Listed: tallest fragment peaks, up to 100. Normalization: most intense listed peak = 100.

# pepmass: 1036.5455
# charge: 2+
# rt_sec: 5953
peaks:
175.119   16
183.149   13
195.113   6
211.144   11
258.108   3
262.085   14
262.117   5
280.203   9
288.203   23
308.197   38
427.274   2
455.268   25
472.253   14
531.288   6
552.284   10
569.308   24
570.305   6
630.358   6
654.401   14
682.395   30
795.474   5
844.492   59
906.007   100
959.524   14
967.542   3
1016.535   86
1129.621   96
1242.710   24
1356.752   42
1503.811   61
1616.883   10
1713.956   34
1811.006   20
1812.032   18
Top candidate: TC(cam)PPIFNIIGDTIVNELR (very high, 99%)
PTMs: carbamidomethylation on C2
Monoisotopic mass: 2071.0772 Da
Error: -0.4 ppm
Explained intensity: 91%
Cleavages seen: 13 of 17
Order taken from the database: T1-C2, P4-I5, T12-I13, N15-E16
Peak assignments:
  175.119 y1
  288.203 y2
  531.288 y4
  630.358 y5
  844.492 y7
  959.524 y8
  1016.535 y9
  1129.621 y10
  1242.710 y11
  1356.752 y12
  1503.811 y13
  1713.956 y15
  1811.006 y16
  906.007 y16++
  262.085 b2
  183.149 internal-PI-CO
  195.113 internal-PP
  211.144 internal-PI
  262.117 internal-FN
  308.197 internal-PPI
  455.268 internal-PPIF
  472.253 internal-PIFN
  569.308 internal-PPIFN
  682.395 internal-PPIFNI

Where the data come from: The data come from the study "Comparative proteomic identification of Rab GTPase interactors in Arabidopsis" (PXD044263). Species: Arabidopsis thaliana. The study sought candidate interactors of post-Golgi Rab GTPases in Arabidopsis roots. GFP-tagged RAB-A5c, RAB-A2a and RAB-G3f were pulled down with anti-GFP beads from crosslinked microsomes, with untagged wild-type Col-0 plants as control, about three replicates per line. Interactor lists were ranked by comparing the proteomes. Digestion: trypsin. The spectra were recorded on Q Exactive.